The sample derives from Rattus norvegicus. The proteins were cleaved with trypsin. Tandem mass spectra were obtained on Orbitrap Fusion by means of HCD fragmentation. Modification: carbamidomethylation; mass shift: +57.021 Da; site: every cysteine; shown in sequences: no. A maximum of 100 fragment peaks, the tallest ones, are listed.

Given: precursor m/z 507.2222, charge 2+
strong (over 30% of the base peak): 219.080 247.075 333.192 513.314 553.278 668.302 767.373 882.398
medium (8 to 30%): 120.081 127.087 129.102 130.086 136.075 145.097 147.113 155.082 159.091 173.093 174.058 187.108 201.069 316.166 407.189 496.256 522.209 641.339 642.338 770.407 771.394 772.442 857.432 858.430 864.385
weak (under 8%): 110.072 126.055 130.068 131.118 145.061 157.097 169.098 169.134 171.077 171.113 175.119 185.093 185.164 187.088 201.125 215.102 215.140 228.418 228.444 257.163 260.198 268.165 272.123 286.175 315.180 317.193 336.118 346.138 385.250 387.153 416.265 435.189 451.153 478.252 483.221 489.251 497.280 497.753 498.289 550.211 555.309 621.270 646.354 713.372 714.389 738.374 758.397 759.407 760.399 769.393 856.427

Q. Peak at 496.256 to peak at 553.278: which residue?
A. Delta = 57.022; match: glycine (G) (residue mass 57.021).

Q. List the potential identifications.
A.
#1 MDVDGYWK: confident

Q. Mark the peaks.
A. 129.102 = y1-18; 130.086 = y1-17; 136.075 = Y immonium; 147.113 = y1; 159.091 = W immonium; 187.108 = internal DV-28; 215.102 = internal DV; 219.080 = a2; 247.075 = b2; 272.123 = internal VDG; 315.180 = y2-18; 316.166 = y2-17; 333.192 = y2; 336.118 = internal DGY; 387.153 = internal DVDG; 435.189 = internal VDGY; 496.256 = y3; 553.278 = y4; 668.302 = y5; 767.373 = y6; 864.385 = y7-18; 882.398 = y7

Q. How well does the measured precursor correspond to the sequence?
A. Theoretical m/z = 507.2235, thus error = -2.5 ppm.

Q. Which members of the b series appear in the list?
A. b2.

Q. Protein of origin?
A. Macrophage mannose receptor 1 (Mrc1, D3ZD31), residues 1199 to 1206.